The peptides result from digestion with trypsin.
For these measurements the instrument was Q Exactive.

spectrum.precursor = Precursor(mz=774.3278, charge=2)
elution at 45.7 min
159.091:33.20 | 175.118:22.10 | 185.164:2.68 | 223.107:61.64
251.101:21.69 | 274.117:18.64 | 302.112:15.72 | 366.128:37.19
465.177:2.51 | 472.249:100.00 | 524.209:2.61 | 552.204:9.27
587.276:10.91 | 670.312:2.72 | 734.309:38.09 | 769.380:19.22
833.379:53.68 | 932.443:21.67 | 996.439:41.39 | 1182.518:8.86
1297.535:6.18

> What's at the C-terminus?
Arginine, symbol R.

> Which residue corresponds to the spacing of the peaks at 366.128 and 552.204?
A residue mass of 186.079, that of tryptophan (W), matches the observed gap of 186.076.

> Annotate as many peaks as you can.
m/z 175.118: y1
m/z 472.249: y4
m/z 587.276: y5
m/z 734.309: y6
m/z 833.379: y7
m/z 996.439: y8
m/z 1182.518: y9
m/z 1297.535: y10
m/z 251.101: b2
m/z 366.128: b3
m/z 552.204: b4
m/z 670.312: y6-CH4SO
m/z 769.380: y7-CH4SO
m/z 932.443: y8-CH4SO
m/z 223.107: a2
m/z 524.209: a4
m/z 274.117: internal-DW-CO
m/z 302.112: internal-DW
m/z 465.177: internal-YDW
m/z 159.091: immonium W

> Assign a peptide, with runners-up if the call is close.
SYDWYVM(ox)DPAER
Match confidence: 99%

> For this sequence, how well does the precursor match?
Calc. m/z 774.3272, error +0.8 ppm.